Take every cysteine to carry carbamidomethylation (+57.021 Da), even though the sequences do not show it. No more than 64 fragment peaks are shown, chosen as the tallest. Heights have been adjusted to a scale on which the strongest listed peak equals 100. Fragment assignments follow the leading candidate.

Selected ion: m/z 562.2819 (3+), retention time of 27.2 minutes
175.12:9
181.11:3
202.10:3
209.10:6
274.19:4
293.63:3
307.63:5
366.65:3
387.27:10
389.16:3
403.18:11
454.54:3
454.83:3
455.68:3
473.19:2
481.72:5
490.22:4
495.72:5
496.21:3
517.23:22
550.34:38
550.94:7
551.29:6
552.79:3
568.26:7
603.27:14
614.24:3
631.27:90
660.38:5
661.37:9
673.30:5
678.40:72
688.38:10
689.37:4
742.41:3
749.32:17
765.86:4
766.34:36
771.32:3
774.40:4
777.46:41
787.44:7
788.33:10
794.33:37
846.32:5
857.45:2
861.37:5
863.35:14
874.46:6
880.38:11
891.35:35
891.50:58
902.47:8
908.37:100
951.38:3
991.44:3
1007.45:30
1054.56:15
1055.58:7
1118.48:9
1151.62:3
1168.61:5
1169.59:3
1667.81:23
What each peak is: y1 +R 175.12; y2 +V 274.19; y3 +L 387.27; y4 +Y 550.34; y5 +Q 678.40; y6 +V 777.46; y7 +N 891.50; y8 +Y 1054.56; y9 +N 1168.61; y13^2+ 774.40; b2 +HA 209.10; b4 +GH 403.18; b4^2+ 202.10; b5 +N 517.23; b6 +N 631.27; b7 +Y 794.33; b8 +N 908.37; b9 +V 1007.45; b10^2+ +Q 568.26; y5-NH3 661.37; y7-NH3 874.46; b6-NH3 614.24; b6-NH3^2+ 307.63; b7-NH3^2+ 389.16; b8-NH3 891.35; b9-NH3^2+ 495.72; b10-NH3 1118.48; a2 181.11; a6 603.27; a7 766.34; a8 880.38
Match: HAGHNNYNVQYLVR (confident)
PTMs: none
Chemical formula: C74H109N25O21
Share of listed intensity explained: 79%
Bonds covered: 12 of 13
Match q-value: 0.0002
Measured neutral mass: 1683.824 Da
Stretches of unproven order: G3-H4

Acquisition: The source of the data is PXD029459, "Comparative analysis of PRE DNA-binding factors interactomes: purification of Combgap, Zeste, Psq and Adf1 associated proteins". Organism of origin: Drosophila melanogaster. S2 nuclear extract immunoprecipitated with antibody-coupled protein A Sepharose, SDS elution, TCA precipitation, SDC reduction/alkylation, trypsin digestion, SDB-RPS StageTip cleanup; nanoLC C18 reverse phase, Orbitrap Fusion Lumos, DDA with HCD. Conditions of this sample: strain: S2 cells; material: nuclear extract; extract: immunoprecipitation eluate. Digest: trypsin. Acquisition was done on Orbitrap Fusion Lumos.